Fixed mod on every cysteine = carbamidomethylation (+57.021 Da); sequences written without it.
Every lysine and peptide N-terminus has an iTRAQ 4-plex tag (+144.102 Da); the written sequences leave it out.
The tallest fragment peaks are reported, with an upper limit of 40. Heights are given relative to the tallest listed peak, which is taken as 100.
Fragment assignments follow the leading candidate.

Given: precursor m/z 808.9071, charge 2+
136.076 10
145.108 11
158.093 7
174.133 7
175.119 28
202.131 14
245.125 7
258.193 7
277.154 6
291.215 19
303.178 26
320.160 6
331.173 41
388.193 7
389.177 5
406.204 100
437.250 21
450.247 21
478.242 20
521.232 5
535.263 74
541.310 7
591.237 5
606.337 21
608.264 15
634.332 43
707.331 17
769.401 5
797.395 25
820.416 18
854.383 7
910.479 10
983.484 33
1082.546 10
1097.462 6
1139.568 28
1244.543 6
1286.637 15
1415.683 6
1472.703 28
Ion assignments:
* 136.076 = immonium Y
* 145.108 = tag ion
* 158.093 = y1-NH3
* 175.119 = y1
* 202.131 = b1
* 245.125 = y2-NH3
* 277.154 = internal YL
* 303.178 = a2
* 320.160 = internal GVY
* 331.173 = b2
* 388.193 = y4-H2O
* 389.177 = y4-NH3
* 406.204 = y4
* 450.247 = a3
* 478.242 = b3
* 521.232 = y5
* 535.263 = b4
* 591.237 = y6-NH3
* 606.337 = a5
* 608.264 = y6
* 634.332 = b5
* 707.331 = y7
* 769.401 = a6
* 797.395 = b6
* 820.416 = y8
* 910.479 = b7
* 983.484 = y9
* 1082.546 = y10
* 1139.568 = y11
* 1286.637 = y12
* 1415.683 = y13
Likeliest peptide: GEFGVYLVSDGSSR
Match confidence: 0.99
Modified residues: only the fixed ones
Intensity explained: 85%
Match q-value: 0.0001
Protein match: NADH dehydrogenase [ubiquinone] iron-sulfur protein 2, mitochondrial (Ndufs2, Q91WD5)
Location: 405-418
Neutral mass: 1615.800 Da
Order not shown by the fragments: G11-S13

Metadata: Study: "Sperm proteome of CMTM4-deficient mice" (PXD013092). Sample source (organism): Mus musculus. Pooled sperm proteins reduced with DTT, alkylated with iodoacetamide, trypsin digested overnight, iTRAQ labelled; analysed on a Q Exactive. Proteins were proteolysed with trypsin. Which instrument? Q Exactive.